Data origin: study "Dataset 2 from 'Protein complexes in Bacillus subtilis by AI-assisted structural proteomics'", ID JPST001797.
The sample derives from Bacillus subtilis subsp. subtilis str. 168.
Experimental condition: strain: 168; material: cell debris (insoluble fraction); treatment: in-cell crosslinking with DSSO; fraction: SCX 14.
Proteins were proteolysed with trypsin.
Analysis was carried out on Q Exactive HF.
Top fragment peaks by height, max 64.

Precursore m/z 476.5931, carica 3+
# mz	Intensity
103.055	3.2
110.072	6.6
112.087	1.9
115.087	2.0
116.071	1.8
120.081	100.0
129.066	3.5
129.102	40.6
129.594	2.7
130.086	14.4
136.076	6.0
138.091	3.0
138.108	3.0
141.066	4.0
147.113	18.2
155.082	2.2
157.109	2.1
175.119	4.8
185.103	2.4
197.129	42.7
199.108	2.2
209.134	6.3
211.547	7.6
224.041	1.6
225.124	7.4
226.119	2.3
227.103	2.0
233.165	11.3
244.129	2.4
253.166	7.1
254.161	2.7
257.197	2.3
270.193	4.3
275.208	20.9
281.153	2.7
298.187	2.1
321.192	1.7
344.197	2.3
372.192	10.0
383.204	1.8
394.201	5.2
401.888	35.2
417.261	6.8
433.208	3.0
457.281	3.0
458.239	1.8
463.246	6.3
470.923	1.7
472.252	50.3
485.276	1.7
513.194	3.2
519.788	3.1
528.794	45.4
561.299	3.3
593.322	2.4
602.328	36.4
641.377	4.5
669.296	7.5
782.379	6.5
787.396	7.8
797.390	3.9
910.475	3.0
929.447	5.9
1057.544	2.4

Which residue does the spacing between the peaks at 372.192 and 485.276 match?
Gap: 113.084 | Match: leucine or isoleucine (L/I) | Residue mass: 113.084

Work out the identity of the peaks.
112.09 is R-NH3 immonium | 120.08 is F immonium | 129.10 is y1-H2O+ | 129.59 is y2-NH3++ | 130.09 is y1-NH3+ | 138.11 is y2++ | 147.11 is y1+ | 197.13 is a2+ | 199.11 is int(PE-CO) | 225.12 is b2+ | 227.10 is int(PE) | 244.13 is y4-NH3++ | 254.16 is int(RP) | 257.20 is y2-H2O+ | 270.19 is int(IR) | 275.21 is y2+ | 281.15 is y5++ | 321.19 is b5++ | 344.20 is a3+ | 372.19 is b3+ | 383.20 is int(RPE) | 394.20 is y7++ | 401.89 is y10+++ | 417.26 is int(FIR) | 457.28 is a4+ | 463.25 is y8-H2O++ | 472.25 is y8++ | 485.28 is b4+ | 513.19 is int(PEGND) | 519.79 is y9-H2O++ | 528.79 is y9++ | 561.30 is y5+ | 593.32 is y10-H2O++ | 602.33 is y10++ | 641.38 is b5+ | 787.40 is y7+

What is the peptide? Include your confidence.
[Gln->pyro-Glu]-QLFIRPEGNDKK, probability 99%